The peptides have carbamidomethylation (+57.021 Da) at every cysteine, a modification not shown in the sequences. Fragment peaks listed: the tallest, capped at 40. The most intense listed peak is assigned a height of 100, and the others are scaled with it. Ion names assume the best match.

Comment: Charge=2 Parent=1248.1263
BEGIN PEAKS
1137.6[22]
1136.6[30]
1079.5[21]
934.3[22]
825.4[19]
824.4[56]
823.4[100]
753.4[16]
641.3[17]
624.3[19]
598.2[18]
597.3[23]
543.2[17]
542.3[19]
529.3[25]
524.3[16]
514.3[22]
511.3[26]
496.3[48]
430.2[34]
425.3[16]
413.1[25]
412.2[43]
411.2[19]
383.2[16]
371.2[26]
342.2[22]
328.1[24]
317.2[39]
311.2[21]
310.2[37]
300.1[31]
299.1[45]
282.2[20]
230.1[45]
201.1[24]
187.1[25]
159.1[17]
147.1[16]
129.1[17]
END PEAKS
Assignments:
y1 147.1
y2 310.2
y3 496.3
y4 597.3
y6 823.4
y9 1079.5
y10 1136.6
b2 230.1
b3 317.2
b4 430.2
b5 529.3
y1-H2O 129.1
b3-H2O 299.1
b4-H2O 412.2
b5-H2O 511.3
b6-H2O 624.3
b7-H2O 753.4
imm(W) 159.1
y6 iso1 824.4
y10 iso1 1137.6
Putative IDs:
* TQSLVLEVFQDVGGAQPETWYK	high
Mass error: +0.0 ppm
Matched intensity: 62%
Backbone bonds with an ion: 11 of 21
Residues whose order the peaks leave open: T1-Q2, L6-V12, G14-Q16, P17-E18

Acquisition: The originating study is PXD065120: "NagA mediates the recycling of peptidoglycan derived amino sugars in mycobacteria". The biological source of the sample is Mycolicibacterium smegmatis. Experimental condition: material: whole cells; medium: Middlebrook 7H9; time: mid-exponential phase (OD600 0.8); genotype: nagA deletion mutant. enzyme=trypsin. Measured on Orbitrap Fusion. MS2 resolution: low (0.5 m/z tolerance).